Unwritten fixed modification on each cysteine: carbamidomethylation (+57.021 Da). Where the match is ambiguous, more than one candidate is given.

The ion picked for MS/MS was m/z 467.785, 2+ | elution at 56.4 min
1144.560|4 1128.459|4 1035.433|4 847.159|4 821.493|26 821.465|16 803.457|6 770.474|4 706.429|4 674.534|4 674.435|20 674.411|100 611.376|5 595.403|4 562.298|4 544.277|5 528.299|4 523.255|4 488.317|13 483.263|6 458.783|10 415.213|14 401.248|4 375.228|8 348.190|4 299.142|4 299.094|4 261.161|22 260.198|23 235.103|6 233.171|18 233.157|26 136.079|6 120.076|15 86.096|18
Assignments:
260.198 → y2
375.228 → y3
488.317 → y4
674.411 → y6
821.465 → y7
261.161 → b2
348.190 → b3
803.457 → y7-H2O
458.783 → precursor-H2O^2+
86.096 → Imm-L/I
Top candidate: IFSVLDLK (low) or LFSVLDLK (low)
The I/L forms fit the peaks equally well.

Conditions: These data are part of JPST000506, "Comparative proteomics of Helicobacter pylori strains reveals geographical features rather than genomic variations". The protease here was trypsin.